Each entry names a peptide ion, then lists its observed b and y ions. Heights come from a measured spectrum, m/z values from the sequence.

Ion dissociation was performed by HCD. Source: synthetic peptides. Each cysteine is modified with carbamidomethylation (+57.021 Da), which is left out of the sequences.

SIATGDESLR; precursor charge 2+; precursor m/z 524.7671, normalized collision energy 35
175.119 22 y(1)
201.123 63 b(2)
272.160 15 b(3)
288.203 2 y(2)
373.208 4 b(4)
375.235 13 y(3)
389.190 3 y(7)(2+)
430.230 1 b(5)
504.278 27 y(4)
619.305 9 y(5)
676.326 41 y(6)
777.374 41 y(7)
848.411 100 y(8)

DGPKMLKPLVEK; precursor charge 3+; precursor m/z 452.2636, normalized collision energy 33
147.113 23 y(1)
173.056 4 b(2)
265.126 1 b(5)(2+)
270.108 4 b(3)
276.155 22 y(2)
293.184 86 y(5)(2+)
357.231 2 y(6)(2+)
375.224 40 y(3)
398.203 13 b(4)
434.241 6 b(8)(2+)
479.294 3 y(8)(2+)
488.308 31 y(4)
490.784 6 b(9)(2+)
529.244 33 b(5)
540.318 2 b(10)(2+)
543.341 4 y(9)(2+)
585.361 100 y(5)
591.868 4 y(10)(2+)
604.839 2 b(11)(2+)
620.378 4 y(11)(2+)
642.328 48 b(6)
713.456 6 y(6)
770.423 6 b(7)
826.540 2 y(7)
957.580 2 y(8)
980.560 1 b(9)

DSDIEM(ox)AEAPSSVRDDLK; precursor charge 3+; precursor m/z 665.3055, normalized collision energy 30
147.113 29 y(1)
203.066 19 b(2)
260.197 76 y(2)
318.093 100 b(3)
375.224 11 y(3)
431.177 13 b(4)
508.772 48 y(9)(2+)
544.291 36 y(10)(2+)
560.220 7 b(5)
608.812 23 y(11)(2+)
644.331 66 y(12)(2+)
717.848 57 y(13)(2+)
782.370 83 y(14)(2+)
838.912 25 y(15)(2+)
896.425 26 y(16)(2+)
919.484 9 y(8)
1016.537 56 y(9)
1087.574 22 y(10)
1216.617 11 y(11)
1287.654 6 y(12)

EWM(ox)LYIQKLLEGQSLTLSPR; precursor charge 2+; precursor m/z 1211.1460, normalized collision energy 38
175.119 22 y(1)
272.172 29 y(2)
316.129 37 b(2)
359.204 26 y(3)
463.165 87 b(3)
472.288 7 y(4)
573.336 20 y(5)
576.249 20 b(4)
686.420 11 y(6)
721.422 6 y(13)(2+)
739.312 19 b(5)
773.452 15 y(7)
852.396 4 b(6)
901.510 7 y(8)
958.532 100 y(9)
1087.574 58 y(10)
1200.658 84 y(11)
1313.742 84 y(12)
1441.837 50 y(13)
1569.896 41 y(14)
1682.980 18 y(15)

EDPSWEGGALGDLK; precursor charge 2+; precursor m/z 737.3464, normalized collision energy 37
147.113 33 y(1)
245.077 18 b(2)
260.197 78 y(2)
342.130 1 b(3)
375.224 17 y(3)
429.162 4 b(4)
432.245 56 y(4)
545.329 35 y(5)
616.366 15 y(6)
673.388 22 y(7)
730.409 100 y(8)
744.284 1 b(6)
859.452 69 y(9)
1045.531 37 y(10)
1132.563 33 y(11)
1229.616 8 y(12)

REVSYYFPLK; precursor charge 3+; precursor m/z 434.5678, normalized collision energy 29
147.113 61 y(1)
260.197 18 y(2)
286.151 12 b(2)
357.250 100 y(3)
385.219 30 b(3)
472.251 60 b(4)
504.318 49 y(4)
635.315 60 b(5)
667.381 42 y(5)
798.378 32 b(6)

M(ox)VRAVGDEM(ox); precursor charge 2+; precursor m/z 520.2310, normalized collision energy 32
166.053 100 y(1)
295.096 8 y(2)
373.187 6 b(7)(2+)
403.212 5 b(3)
410.123 3 y(3)
437.708 2 b(8)(2+)
467.144 4 y(4)
474.249 9 b(4)
573.318 30 b(5)
630.339 15 b(6)
745.366 77 b(7)
793.351 9 y(7)
874.409 65 b(8)

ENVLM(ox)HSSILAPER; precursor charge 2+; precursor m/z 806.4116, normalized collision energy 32
175.119 34 y(1)
244.093 57 b(2)
343.161 51 b(3)
401.214 42 y(3)
456.245 12 b(4)
472.251 42 y(4)
505.275 26 y(9)(2+)
585.336 19 y(5)
635.335 15 y(11)(2+)
785.452 40 y(7)
872.484 93 y(8)
1009.543 100 y(9)
1140.572 14 b(10)
1156.578 20 y(10)
1269.662 17 y(11)

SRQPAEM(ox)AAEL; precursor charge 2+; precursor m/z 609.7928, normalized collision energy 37
132.102 38 y(1)
244.140 25 b(2)
261.145 9 y(2)
270.648 5 b(5)(2+)
335.169 18 b(6)(2+)
372.199 38 b(3)
408.687 100 b(7)(2+)
444.206 54 b(8)(2+)
479.724 7 b(9)(2+)
540.289 46 b(5)
669.331 99 b(6)
816.367 62 b(7)
887.404 57 b(8)
958.441 53 b(9)
1087.484 19 b(10)

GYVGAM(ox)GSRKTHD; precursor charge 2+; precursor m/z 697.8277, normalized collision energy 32
221.092 93 b(2)
271.104 75 y(2)
372.151 33 y(3)
538.251 54 y(10)(2+)
587.785 100 y(11)(2+)
631.309 100 b(12)(2+)
800.401 45 y(7)
1075.495 69 y(10)

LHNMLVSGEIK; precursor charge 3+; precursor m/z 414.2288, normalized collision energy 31
147.113 20 y(1)
248.620 2 b(4)(2+)
251.150 42 b(2)
260.197 33 y(2)
267.150 5 y(5)(2+)
305.163 1 b(5)(2+)
316.684 1 y(6)(2+)
365.193 63 b(3)
389.239 3 y(3)
446.261 20 y(4)
496.234 65 b(4)
533.293 100 y(5)
564.298 4 y(10)(2+)
609.318 41 b(5)
632.361 38 y(6)
708.386 2 b(6)
745.445 1 y(7)

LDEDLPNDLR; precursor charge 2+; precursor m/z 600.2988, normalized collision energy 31
175.119 15 y(1)
229.118 31 b(2)
288.203 23 y(2)
307.666 7 y(5)(2+)
358.161 8 b(3)
473.188 23 b(4)
517.273 4 y(4)
586.272 5 b(5)
614.326 100 y(5)
727.410 21 y(6)
842.437 21 y(7)
971.479 19 y(8)
1086.506 15 y(9)

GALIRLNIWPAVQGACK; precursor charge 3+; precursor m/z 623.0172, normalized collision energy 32
129.066 2 b(2)
147.113 7 y(1)
242.150 4 b(3)
307.143 7 y(2)
331.668 1 y(6)(2+)
355.234 1 b(4)
369.735 3 b(7)(2+)
378.181 3 y(3)
415.713 29 y(8)(2+)
426.277 3 b(8)(2+)
435.202 17 y(4)
508.753 2 y(9)(2+)
511.335 3 b(5)
519.316 8 b(9)(2+)
563.261 11 y(5)
567.843 2 b(10)(2+)
603.361 1 b(11)(2+)
624.419 2 b(6)
662.329 18 y(6)
733.366 19 y(7)
738.462 22 b(7)
745.436 1 b(14)(2+)
756.909 3 y(13)(2+)
830.419 100 y(8)
851.546 62 b(8)
869.993 2 y(15)(2+)
1016.498 3 y(9)
1037.625 18 b(9)
1205.715 2 b(11)